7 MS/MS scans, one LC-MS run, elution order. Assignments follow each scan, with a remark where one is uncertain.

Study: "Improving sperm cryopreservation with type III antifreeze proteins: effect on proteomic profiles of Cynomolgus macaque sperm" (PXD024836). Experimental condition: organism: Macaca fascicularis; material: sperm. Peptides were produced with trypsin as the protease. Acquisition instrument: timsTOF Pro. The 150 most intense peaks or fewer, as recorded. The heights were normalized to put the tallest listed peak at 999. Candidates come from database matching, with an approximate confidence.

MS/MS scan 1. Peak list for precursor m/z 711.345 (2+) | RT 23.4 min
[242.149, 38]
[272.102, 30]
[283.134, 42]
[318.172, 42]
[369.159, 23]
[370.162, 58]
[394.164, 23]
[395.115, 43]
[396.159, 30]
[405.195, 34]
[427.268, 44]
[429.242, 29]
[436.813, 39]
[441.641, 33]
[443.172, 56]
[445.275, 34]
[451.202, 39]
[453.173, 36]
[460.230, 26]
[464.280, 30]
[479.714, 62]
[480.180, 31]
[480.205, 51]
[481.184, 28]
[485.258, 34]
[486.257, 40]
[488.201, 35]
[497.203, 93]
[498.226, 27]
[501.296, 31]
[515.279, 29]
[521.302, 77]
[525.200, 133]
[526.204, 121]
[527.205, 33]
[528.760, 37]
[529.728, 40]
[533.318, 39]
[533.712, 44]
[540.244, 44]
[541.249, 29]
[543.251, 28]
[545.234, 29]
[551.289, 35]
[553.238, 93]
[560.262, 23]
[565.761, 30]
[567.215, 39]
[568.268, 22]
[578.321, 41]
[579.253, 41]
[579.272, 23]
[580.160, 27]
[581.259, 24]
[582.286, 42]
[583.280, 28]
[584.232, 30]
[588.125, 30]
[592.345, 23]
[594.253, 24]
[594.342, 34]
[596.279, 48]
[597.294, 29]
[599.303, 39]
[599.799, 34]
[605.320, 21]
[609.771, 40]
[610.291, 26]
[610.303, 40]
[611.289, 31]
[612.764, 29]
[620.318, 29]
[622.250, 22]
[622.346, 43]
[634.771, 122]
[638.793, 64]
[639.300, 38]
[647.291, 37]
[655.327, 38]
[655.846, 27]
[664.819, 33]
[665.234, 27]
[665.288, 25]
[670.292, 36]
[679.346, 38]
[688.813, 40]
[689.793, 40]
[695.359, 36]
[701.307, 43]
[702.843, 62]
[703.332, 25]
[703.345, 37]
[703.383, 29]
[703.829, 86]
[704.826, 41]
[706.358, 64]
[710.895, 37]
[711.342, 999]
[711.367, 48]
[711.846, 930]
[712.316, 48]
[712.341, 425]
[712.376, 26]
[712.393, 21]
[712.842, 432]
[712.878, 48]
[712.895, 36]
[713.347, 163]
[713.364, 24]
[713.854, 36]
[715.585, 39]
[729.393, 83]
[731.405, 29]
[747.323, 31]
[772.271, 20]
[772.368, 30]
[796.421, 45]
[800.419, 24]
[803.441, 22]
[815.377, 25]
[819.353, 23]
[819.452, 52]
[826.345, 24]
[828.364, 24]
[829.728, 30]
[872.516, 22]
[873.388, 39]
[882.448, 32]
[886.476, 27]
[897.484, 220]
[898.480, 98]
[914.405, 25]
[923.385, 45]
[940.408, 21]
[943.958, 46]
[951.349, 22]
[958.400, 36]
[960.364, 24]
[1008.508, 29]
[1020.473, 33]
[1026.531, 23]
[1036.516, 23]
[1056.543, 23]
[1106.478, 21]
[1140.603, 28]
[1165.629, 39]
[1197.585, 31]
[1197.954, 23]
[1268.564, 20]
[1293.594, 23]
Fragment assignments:
mz,ion
396.159,b5+
464.280,y4+
497.203,a6+
521.302,y5+
525.200,b6+
553.238,b12++
582.286,y11++
592.345,y6+
594.253,a7+
609.771,b13++
622.250,b7+
711.342,parent++
711.846,parent++ 13C
729.393,y7+
897.484,y9+
898.480,y9+ 13C
958.400,b11+
1008.508,y10-H2O+
1026.531,y10+
Call: GGSGHEPAHAGFIGK
Estimated confidence: medium
Runners-up: nothing close

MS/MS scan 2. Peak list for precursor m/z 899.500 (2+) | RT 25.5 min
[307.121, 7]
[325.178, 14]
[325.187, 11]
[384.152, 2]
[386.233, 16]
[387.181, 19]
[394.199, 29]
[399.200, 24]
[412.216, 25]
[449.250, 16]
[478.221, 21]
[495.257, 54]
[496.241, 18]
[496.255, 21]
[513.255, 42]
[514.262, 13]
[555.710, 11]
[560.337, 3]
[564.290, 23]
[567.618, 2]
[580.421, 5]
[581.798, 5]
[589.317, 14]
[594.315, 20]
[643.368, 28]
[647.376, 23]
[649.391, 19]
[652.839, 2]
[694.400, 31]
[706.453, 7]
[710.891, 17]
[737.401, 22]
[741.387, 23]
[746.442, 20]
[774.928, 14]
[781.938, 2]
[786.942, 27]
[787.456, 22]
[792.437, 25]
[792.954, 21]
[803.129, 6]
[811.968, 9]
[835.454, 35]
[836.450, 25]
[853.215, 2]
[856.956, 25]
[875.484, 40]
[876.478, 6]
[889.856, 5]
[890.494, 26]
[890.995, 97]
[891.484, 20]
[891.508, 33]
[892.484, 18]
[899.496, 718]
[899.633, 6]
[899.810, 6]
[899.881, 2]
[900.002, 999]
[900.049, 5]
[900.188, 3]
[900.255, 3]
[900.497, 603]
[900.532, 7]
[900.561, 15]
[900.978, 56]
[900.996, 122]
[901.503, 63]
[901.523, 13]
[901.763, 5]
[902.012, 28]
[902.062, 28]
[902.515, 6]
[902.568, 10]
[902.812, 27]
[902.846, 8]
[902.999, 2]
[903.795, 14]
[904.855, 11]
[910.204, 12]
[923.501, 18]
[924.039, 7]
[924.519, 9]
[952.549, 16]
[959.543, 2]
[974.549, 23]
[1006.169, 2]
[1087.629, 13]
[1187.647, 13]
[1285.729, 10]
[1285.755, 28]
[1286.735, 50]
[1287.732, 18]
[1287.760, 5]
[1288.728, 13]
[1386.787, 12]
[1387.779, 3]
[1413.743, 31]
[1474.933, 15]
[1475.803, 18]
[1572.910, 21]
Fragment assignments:
mz,ion
325.187,b3+
386.233,y4-H2O+
387.181,int. STPT
394.199,b4-H2O+
412.216,b4+
495.257,b5-H2O+
496.241,b5-NH3+
513.255,b5+
514.262,b5+ 13C
560.337,y5+
643.368,y12++
647.376,y6+
737.401,y14++
741.387,b14++
746.442,y7+
786.942,y15++
875.484,y8+
890.494,parent-H2O++
890.995,parent-NH3++
899.496,parent++
923.501,b9+
974.549,y9+
1087.629,y10+
1285.755,y12+
1386.787,y13+
1387.779,y13+ 13C
Call: PQVSTPTLVEVSRSLGK
Estimated confidence: high
Runners-up: nothing close
Elemental formula: C78H136N22O26; Matched intensity: 32%; Cleavages seen: 11 of 16

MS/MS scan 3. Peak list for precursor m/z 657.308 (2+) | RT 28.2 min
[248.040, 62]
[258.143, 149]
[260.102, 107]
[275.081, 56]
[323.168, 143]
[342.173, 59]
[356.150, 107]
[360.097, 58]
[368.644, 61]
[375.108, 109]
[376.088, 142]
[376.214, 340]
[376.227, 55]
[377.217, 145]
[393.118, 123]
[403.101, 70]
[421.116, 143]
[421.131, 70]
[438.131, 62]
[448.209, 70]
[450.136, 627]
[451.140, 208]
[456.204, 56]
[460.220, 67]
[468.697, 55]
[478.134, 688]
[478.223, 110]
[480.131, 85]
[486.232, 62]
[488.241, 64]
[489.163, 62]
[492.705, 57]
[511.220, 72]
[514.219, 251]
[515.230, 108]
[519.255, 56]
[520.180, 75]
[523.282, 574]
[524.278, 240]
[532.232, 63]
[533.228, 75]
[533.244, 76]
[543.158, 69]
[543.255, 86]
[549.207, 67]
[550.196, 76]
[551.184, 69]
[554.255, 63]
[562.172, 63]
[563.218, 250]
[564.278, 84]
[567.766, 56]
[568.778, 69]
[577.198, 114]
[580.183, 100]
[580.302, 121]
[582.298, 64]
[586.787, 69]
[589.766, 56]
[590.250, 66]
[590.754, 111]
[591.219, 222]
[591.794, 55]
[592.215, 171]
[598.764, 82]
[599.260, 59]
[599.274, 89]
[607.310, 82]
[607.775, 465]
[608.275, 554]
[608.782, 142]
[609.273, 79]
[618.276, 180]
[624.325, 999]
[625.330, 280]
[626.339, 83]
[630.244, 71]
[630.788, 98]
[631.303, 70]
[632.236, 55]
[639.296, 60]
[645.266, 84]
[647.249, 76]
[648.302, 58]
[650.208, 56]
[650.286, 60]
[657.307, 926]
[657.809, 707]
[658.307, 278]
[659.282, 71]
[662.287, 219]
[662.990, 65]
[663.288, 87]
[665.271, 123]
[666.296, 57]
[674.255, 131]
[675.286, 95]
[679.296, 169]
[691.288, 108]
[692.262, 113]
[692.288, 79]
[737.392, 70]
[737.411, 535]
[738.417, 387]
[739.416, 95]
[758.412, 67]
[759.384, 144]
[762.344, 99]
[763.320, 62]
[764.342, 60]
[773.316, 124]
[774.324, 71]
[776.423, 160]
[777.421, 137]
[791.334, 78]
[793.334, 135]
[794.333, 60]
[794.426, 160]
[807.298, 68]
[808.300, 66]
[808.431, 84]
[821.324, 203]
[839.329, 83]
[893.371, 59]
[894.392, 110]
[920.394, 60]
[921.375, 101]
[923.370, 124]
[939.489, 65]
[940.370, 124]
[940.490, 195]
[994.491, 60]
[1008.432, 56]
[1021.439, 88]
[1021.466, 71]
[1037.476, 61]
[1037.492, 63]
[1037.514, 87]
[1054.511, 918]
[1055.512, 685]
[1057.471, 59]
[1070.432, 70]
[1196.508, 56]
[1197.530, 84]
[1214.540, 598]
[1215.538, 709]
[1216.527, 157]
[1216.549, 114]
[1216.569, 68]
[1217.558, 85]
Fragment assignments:
mz,ion
258.143,y2-NH3+
260.102,b2+
376.214,y3+
377.217,y3+ 13C
421.116,int. C[Carbamidomethyl]N[Ammonia-loss]Y
478.134,int. C[Carbamidomethyl]N[Ammonia-loss]YG
478.223,int. TFTQ
519.255,y9-NH3++
520.180,b4+
523.282,y4+
549.207,a5+
577.198,b5+
598.764,y10-H2O++
607.310,y5-NH3+
607.775,y10++
608.275,y10++ 13C
608.782,y10++ 13C2
624.325,y5+
625.330,y5+ 13C
626.339,y5+ 13C2
648.302,parent-H2O++
657.307,parent++
657.809,parent++ 13C
658.307,parent++ 13C2
737.411,y6+
738.417,y6+ 13C
739.416,y6+ 13C2
773.316,b7-H2O+
774.324,b7-H2O+ 13C
776.423,y7-H2O+
777.421,y7-H2O+ 13C
791.334,b7+
794.426,y7+
920.394,b8-H2O+
921.375,b8-NH3+
939.489,y8-H2O+
1021.439,b9-H2O+
1037.492,y9-NH3+
1054.511,y9+
1055.512,y9+ 13C
1196.508,y10-H2O+
1197.530,y10-NH3+
1214.540,y10+
1215.538,y10+ 13C
1216.549,y10+ 13C2
1217.558,y10+ 13C3
Call: VC[Carbamidomethyl]N[Ammonia-loss]YGLTFTQK
Estimated confidence: medium
Runners-up: nothing close

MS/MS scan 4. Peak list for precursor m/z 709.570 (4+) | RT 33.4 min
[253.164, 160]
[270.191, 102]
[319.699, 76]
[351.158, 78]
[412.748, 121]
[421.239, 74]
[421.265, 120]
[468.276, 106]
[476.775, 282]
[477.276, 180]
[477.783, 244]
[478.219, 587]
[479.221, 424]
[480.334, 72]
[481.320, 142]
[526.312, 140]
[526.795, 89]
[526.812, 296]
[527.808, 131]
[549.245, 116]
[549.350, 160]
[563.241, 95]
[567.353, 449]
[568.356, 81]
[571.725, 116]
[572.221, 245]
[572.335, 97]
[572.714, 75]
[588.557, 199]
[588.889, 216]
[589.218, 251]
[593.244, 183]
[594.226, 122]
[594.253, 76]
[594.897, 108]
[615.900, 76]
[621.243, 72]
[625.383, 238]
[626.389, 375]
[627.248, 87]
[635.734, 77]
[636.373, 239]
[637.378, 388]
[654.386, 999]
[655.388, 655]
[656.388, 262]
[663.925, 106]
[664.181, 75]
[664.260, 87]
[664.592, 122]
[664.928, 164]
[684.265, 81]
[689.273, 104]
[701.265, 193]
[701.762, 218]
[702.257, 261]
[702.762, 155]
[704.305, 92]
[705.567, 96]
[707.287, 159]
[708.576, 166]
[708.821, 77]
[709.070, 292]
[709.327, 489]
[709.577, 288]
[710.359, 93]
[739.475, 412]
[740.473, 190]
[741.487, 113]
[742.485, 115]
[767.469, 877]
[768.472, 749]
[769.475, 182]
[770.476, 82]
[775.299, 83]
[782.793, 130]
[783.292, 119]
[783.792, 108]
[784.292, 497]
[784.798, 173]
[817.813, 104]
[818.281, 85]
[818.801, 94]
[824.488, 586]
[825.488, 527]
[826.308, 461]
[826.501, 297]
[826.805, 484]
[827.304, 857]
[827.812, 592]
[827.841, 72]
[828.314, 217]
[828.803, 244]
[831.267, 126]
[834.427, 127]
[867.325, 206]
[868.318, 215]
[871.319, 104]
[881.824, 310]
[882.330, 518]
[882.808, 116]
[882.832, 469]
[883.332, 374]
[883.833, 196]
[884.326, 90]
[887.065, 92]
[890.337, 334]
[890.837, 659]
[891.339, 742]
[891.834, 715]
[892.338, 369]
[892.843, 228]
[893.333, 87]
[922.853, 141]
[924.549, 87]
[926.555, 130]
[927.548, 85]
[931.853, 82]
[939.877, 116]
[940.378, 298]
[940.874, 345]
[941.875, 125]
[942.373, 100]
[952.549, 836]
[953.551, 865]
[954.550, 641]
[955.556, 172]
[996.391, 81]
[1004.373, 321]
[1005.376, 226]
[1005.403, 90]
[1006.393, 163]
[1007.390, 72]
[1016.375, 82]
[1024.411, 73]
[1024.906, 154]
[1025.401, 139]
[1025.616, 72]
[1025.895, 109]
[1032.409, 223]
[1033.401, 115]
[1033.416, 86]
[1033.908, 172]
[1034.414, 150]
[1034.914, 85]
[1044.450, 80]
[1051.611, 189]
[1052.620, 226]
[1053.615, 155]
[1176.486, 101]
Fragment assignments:
mz,ion
253.164,b2-NH3+
270.191,b2+
412.748,b8++
476.775,b9++
477.276,b9++ 13C
478.219,y4+
526.312,b10++
549.350,b5-H2O+
567.353,b5+
568.356,b5+ 13C
626.389,a6+
636.373,b6-H2O+
654.386,b6+
655.388,b6+ 13C
656.388,b6+ 13C2
739.475,a7+
740.473,a7+ 13C
767.469,b7+
768.472,b7+ 13C
769.475,b7+ 13C2
770.476,b7+ 13C3
824.488,b8+
825.488,b8+ 13C
828.803,y13++
924.549,a9+
952.549,b9+
953.551,b9+ 13C
954.550,b9+ 13C2
955.556,b9+ 13C3
1006.393,y16++
1051.611,b10+
1052.620,b10+ 13C
1053.615,b10+ 13C2
Call: IRPISSIGQVQSYM[Oxidation]EHYC[Trioxidation]NSSTDR
Estimated confidence: very low
Runners-up: nothing close

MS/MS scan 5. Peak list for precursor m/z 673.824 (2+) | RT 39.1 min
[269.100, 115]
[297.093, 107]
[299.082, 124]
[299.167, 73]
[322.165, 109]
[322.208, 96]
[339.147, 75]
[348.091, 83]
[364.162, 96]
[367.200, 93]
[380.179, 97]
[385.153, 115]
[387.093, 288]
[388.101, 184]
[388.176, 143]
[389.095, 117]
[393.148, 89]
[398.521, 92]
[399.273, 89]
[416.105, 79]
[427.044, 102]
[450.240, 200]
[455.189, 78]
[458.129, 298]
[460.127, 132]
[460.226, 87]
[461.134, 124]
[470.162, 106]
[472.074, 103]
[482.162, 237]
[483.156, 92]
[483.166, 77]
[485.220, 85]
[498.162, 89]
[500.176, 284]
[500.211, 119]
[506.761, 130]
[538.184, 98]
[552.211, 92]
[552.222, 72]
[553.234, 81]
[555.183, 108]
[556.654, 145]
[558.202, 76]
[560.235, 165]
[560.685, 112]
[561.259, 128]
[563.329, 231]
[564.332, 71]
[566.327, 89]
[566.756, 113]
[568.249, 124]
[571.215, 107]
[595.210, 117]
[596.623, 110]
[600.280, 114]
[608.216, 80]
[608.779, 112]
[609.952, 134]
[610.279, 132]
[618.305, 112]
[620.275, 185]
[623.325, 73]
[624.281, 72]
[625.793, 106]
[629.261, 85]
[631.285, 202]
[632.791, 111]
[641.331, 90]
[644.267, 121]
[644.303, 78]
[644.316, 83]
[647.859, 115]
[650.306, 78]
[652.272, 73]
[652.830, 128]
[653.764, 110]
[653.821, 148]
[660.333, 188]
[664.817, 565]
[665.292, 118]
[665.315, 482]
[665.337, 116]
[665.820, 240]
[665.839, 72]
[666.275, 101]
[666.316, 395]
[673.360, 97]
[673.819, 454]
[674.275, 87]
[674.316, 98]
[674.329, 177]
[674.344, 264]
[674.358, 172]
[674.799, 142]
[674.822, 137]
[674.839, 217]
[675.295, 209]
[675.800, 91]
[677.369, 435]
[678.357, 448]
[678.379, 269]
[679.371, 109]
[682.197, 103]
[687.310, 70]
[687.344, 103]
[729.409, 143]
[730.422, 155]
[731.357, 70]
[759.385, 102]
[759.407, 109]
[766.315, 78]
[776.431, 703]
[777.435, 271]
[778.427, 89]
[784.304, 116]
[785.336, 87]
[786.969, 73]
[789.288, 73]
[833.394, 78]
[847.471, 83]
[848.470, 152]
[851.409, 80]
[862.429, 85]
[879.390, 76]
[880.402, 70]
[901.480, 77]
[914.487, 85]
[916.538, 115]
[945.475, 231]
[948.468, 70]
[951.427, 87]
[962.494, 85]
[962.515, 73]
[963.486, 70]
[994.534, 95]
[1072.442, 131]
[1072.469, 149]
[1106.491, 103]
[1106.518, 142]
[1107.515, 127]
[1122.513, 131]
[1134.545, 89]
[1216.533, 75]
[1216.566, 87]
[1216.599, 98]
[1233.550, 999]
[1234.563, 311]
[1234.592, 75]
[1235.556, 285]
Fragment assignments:
mz,ion
299.167,int. NLA
385.153,b3+
387.093,int. Q[Ammonia-loss]C[Carbamidomethyl]D
450.240,y4+
458.129,int. Q[Ammonia-loss]C[Carbamidomethyl]DA
482.162,b4-H2O+
483.156,b4-NH3+
483.166,b4-H2O+ 13C
500.176,b4+
563.329,y5+
564.332,y5+ 13C
571.215,b5+
608.779,y11-NH3++
652.272,b6-H2O+
660.333,y6-NH3+
664.817,parent-H2O++
665.315,parent-H2O++ 13C
665.820,parent-H2O++ 13C2
673.819,parent++
674.316,parent++ 13C
677.369,y6+
759.407,y7-NH3+
766.315,b7-H2O+
776.431,y7+
777.435,y7+ 13C
847.471,y8+
879.390,b8-H2O+
945.475,y9-NH3+
951.427,b9-NH3+
962.494,y9+
1122.513,y10+
1216.533,y11-NH3+
1233.550,y11+
1234.563,y11+ 13C
1235.556,y11+ 13C2
Call: LQ[Ammonia-loss]C[Carbamidomethyl]DAVNLAFGR
Estimated confidence: medium
Runners-up: nothing close

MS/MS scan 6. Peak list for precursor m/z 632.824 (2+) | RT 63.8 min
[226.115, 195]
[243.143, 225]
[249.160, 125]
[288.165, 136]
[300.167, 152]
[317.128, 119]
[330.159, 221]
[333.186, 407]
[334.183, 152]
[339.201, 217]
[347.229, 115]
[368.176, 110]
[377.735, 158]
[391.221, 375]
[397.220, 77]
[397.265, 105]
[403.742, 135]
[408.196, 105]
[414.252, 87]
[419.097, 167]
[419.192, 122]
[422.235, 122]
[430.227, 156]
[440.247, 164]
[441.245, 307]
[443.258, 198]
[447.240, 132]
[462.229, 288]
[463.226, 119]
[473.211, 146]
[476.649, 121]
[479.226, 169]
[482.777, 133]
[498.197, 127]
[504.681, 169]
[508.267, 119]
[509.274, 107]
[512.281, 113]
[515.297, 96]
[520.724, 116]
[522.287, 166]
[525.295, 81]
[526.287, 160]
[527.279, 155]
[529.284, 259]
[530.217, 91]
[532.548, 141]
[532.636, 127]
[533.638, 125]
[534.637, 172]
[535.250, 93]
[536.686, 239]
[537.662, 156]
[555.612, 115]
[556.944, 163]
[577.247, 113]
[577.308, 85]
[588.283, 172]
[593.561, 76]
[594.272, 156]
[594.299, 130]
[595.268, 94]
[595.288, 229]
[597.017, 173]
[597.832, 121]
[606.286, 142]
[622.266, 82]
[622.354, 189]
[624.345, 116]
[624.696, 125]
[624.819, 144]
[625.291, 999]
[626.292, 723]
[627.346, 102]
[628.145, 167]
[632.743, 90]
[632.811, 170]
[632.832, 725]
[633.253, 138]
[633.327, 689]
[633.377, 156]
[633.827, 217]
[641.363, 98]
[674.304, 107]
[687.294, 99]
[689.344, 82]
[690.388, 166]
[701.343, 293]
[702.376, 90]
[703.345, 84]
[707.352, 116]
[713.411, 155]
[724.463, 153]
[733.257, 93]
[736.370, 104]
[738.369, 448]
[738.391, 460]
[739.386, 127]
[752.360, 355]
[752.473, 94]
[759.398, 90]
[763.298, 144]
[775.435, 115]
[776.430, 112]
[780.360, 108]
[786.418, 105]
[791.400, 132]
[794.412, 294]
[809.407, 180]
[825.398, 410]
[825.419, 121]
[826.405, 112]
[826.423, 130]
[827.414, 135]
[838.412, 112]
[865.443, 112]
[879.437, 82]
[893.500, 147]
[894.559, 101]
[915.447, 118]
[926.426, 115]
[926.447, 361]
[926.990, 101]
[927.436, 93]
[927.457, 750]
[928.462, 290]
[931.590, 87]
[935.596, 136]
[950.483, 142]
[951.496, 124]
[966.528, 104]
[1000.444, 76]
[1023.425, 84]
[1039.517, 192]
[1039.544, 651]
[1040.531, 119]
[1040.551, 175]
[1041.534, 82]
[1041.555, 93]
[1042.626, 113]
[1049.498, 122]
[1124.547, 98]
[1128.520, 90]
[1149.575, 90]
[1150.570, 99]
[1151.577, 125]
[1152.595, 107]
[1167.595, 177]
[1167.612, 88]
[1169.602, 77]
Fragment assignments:
mz,ion
226.115,b2+
333.186,y2+
339.201,b3+
422.235,b4-H2O+
430.227,int. QITS
440.247,b4+
462.229,y3+
527.279,b5+
622.354,b6-H2O+
625.291,y4+
626.292,y4+ 13C
632.832,parent++
738.391,y5+
786.418,b7-NH3+
825.419,y6+
915.447,b8-NH3+
926.447,y7+
1039.544,y8+
1040.551,y8+ 13C
1041.555,y8+ 13C2
1149.575,y9-H2O+
1150.570,y9-NH3+
1151.577,y9-NH3+ 13C
1167.595,y9+
Call: PQITSIYEWK
Estimated confidence: high
Runners-up: nothing close
Elemental formula: C60H89N13O17; Matched intensity: 27%; Cleavages seen: 8 of 9

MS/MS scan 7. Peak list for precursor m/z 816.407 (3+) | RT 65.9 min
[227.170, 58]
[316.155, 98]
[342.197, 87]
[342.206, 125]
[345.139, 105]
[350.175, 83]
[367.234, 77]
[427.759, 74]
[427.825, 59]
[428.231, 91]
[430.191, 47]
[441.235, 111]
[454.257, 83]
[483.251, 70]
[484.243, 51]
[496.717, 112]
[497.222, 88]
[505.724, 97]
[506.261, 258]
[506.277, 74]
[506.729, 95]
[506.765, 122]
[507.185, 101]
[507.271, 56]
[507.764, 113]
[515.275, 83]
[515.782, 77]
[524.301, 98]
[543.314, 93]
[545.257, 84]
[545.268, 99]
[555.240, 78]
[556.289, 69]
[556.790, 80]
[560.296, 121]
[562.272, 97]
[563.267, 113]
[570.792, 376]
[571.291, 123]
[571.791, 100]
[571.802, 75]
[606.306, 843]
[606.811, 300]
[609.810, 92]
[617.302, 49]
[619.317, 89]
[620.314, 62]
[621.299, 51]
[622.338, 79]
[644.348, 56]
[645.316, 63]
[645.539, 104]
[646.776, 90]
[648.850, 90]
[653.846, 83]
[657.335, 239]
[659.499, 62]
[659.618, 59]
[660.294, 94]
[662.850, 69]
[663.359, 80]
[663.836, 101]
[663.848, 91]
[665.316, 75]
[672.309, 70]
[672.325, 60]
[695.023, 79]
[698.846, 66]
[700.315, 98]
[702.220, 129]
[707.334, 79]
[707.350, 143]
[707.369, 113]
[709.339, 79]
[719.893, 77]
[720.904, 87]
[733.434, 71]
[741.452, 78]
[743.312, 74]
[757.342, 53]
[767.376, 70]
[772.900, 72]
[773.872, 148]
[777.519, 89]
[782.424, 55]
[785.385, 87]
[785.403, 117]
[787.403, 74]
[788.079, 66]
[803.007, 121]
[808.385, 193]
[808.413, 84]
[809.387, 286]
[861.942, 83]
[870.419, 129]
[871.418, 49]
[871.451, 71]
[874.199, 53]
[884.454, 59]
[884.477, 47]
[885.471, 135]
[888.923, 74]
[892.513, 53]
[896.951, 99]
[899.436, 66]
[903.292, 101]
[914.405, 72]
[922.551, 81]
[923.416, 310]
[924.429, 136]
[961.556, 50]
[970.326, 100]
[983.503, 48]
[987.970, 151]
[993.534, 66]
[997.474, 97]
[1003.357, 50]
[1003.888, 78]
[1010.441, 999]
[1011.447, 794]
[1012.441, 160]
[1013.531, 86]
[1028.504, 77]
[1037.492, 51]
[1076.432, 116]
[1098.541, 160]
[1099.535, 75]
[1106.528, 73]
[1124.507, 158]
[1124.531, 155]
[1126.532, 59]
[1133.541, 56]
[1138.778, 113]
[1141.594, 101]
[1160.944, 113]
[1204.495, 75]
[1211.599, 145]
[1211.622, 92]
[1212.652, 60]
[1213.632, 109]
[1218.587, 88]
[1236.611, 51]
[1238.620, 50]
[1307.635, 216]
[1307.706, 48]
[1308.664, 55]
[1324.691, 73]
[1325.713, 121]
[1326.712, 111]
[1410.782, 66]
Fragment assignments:
mz,ion
227.170,b2+
342.206,b3+
430.191,int. N[Deamidated]SQV
496.717,y9-H2O++
497.222,y9-H2O++ 13C
505.724,y9++
506.277,y4+
562.272,y10++
609.810,y11-H2O++
645.316,y12-H2O++
657.335,b6+
707.350,y6+
709.339,y13-H2O++
767.376,b7-H2O+
773.872,y14-NH3++
785.403,b7+
808.385,y7+
884.477,b8+
923.416,y8+
987.970,y18-H2O++
1010.441,y9+
1011.447,y9+ 13C
1106.528,y10-NH3+
1211.622,b11+
1218.587,y11-H2O+
1236.611,y11+
1307.635,y12+
1324.691,b12+
Call: ILDIN[Deamidated]SQVQQALLSDTSNPAYR
Estimated confidence: fairly high
Runners-up: ILDINSQ[Deamidated]VQQALLSDTSNPAYR - very low
The peaks do not settle the modification site.
Elemental formula: C105H171N29O38; Matched intensity: 28%; Cleavages seen: 13 of 21